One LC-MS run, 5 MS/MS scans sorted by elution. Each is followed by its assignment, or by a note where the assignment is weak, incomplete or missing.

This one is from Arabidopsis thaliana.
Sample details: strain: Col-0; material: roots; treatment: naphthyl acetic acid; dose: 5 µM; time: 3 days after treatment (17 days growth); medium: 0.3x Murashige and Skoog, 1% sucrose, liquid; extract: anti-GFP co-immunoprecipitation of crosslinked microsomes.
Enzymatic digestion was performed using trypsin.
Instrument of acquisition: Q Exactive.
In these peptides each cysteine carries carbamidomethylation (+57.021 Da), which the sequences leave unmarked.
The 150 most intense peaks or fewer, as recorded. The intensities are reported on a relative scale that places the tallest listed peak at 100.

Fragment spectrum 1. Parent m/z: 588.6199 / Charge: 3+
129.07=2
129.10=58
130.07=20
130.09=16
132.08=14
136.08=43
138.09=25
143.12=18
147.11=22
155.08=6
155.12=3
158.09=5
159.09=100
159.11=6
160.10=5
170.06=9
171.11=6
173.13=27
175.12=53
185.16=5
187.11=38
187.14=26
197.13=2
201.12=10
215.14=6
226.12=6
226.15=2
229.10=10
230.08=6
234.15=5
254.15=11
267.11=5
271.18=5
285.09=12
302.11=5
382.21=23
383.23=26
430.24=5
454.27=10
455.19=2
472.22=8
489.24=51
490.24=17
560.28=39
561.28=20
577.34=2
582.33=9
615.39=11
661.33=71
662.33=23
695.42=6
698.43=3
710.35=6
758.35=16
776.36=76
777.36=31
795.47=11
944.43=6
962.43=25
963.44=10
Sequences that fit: unassigned

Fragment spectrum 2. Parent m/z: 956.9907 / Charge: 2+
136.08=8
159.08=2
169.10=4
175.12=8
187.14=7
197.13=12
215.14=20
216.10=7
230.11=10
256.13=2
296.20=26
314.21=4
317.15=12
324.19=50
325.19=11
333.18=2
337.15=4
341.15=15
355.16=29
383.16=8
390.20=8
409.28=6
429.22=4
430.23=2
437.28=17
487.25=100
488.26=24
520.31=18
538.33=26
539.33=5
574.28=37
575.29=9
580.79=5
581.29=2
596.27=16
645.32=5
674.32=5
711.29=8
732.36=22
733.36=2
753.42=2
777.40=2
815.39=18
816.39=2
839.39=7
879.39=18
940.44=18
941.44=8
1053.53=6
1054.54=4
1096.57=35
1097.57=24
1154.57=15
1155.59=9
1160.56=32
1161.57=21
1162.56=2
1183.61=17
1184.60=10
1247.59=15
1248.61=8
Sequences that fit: none found

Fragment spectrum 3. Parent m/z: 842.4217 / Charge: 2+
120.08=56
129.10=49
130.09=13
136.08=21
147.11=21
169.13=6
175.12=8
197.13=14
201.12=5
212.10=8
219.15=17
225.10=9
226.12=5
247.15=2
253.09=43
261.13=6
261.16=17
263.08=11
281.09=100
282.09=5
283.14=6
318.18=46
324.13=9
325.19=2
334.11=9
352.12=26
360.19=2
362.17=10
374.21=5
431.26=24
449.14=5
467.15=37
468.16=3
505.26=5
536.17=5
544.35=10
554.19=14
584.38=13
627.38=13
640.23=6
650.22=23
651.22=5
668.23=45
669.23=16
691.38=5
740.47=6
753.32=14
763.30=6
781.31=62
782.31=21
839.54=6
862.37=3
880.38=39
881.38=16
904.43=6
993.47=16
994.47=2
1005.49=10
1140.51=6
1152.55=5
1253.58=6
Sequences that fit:
#1 QHANPNMSIM[+15.9949]LIGNK [95%]
Marked peaks: y1-H2O+ (129.10) | y1-NH3+ (130.09) | y1+ (147.11) | y2+ (261.16) | internal ANP (283.14) | y3+ (318.18) | internal IM[+15.9949]L (374.21) | y4+ (431.26) | y5+ (544.35) | y6-CH4SO+ (627.38) | y6+ (691.38) | y7-CH4SO+ (740.47) | b8-H2O+ (862.37) | b8+ (880.38) | b8+ isotope (881.38) | b9+ (993.47) | b10+ (1140.51) | b11+ (1253.58)

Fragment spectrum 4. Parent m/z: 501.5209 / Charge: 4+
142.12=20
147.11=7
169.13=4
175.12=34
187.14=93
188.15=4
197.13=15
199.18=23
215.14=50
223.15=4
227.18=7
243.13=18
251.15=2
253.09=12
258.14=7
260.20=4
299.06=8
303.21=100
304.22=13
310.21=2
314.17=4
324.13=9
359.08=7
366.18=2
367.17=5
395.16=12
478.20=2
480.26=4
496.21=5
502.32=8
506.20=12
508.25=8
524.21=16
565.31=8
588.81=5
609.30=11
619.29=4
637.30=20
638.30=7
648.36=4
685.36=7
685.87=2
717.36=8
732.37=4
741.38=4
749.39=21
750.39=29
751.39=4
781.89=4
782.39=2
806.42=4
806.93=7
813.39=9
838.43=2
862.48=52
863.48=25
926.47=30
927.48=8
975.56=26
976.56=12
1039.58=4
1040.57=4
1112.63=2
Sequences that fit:
#1 ITLLEAADHILTM[+15.9949]FDKR [99%]
Marked peaks: y1+ (175.12) | a2+ (187.14) | a2+ isotope (188.15) | b2-H2O+ (197.13) | internal LL-CO (199.18) | b2+ (215.14) | internal HI-CO (223.15) | internal LL (227.18) | internal LE (243.13) | internal HI (251.15) | internal DH (253.09) | y2+ (303.21) | y2+ isotope (304.22) | b3-H2O+ (310.21) | internal LEA (314.17) | internal ADH (324.13) | internal DHI (366.18) | internal AADH (395.16) | y4+ (565.31) | y9++ (588.81) | y12-CH4SO++ (685.36) | y12-CH4SO++ isotope (685.87) | y12++ (717.36) | y6-CH4SO+ (749.39) | y13++ (781.89) | y13++ isotope (782.39) | y14-CH4SO++ (806.42) | y6+ (813.39) | y14++ (838.43) | y7-CH4SO+ (862.48) | y7-CH4SO+ isotope (863.48) | y7+ (926.47) | y7+ isotope (927.48) | y8-CH4SO+ (975.56) | y8-CH4SO+ isotope (976.56)

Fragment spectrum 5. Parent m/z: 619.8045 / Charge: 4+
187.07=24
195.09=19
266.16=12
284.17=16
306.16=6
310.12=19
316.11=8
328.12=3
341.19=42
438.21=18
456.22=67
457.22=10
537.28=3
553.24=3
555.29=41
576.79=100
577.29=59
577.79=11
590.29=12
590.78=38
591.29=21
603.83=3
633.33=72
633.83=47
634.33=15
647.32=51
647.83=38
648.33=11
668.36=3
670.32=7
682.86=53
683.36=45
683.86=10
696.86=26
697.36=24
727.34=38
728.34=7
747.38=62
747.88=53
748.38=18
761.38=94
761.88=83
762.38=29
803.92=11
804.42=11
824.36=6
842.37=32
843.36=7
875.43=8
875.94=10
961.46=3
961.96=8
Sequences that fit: not identified